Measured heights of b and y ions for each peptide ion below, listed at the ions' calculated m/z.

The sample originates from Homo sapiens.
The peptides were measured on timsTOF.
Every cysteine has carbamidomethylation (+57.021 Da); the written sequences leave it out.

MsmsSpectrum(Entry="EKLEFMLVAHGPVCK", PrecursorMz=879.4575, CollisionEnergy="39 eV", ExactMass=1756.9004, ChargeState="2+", MZ=[307.143,371.229,500.271,503.265,560.286,647.340,697.345,768.382,867.451,891.464,980.535,990.533,1061.570,1198.629,1255.650,1258.644,1387.686,1500.770], intensity=[45.2,55.8,57.7,72.1,86.5,64.4,55.8,69.2,100.0,81.7,21.2,80.8,49.0,60.6,72.1,36.5,50.0,26.0], assignment=["y2+","b3+","b4+","y4+","y5+","b5+","y6+","y7+","y8+","b7+","y9+","b8+","b9+","b10+","b11+","y11+","y12+","y13+"])

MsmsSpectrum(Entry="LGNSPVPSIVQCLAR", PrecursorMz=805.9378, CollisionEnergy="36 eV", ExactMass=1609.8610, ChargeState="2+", MZ=[372.188,469.241,519.271,568.309,752.394,1043.567,1239.688,1326.720,1365.719], intensity=[62.3,45.1,59.8,100.0,38.5,60.6,72.1,72.9,17.2], assignment=["b4+","b5+","y4+","b6+","b8+","y9+","y11+","y12+","b13+"])

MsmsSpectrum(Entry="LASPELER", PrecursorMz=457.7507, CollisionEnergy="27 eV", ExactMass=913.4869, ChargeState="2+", MZ=[272.160,304.162,417.246,546.288,643.341,730.373,740.383,801.410], intensity=[12.7,9.4,27.9,49.9,100.0,99.7,10.1,56.6], assignment=["b3+","y2+","y3+","y4+","y5+","y6+","b7+","y7+"])

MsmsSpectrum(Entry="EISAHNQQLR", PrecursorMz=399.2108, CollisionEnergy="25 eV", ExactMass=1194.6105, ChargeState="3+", MZ=[288.203,398.215,416.262,433.733,477.249,544.320,652.305,658.363,795.422,953.491], intensity=[31.1,30.2,17.5,34.2,49.8,32.5,11.2,100.0,24.6,4.8], assignment=["y2+","y6++","y3+","y7++","y8++","y4+","b6+","y5+","y6+","y8+"])

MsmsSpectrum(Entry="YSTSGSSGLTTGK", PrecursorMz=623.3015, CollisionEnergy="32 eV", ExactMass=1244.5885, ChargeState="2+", MZ=[251.103,305.182,352.150,406.230,519.314,576.335,663.367,670.268,750.399,807.421,894.453,941.421,995.500,1082.532], intensity=[25.4,33.0,19.7,33.3,33.6,35.2,90.8,16.8,46.7,100.0,74.0,10.8,66.7,43.5], assignment=["b2+","y3+","b3+","y4+","y5+","y6+","y7+","b7+","y8+","y9+","y10+","b10+","y11+","y12+"])

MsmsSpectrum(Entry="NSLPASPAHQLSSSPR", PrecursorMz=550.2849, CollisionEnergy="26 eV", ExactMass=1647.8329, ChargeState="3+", MZ=[315.166,446.236,483.256,533.268,540.283,583.799,619.318,646.352,667.844,724.386,767.902,774.410,911.469,982.506,1079.559,1166.591], intensity=[14.9,8.5,20.0,6.2,32.2,18.4,12.5,8.5,100.0,5.0,17.0,14.9,6.0,15.0,6.7,8.7], assignment=["b3+","y4+","b5+","y5+","y10++","y11++","y12++","y6+","y13++","y14++","y15++","y7+","y8+","y9+","y10+","y11+"])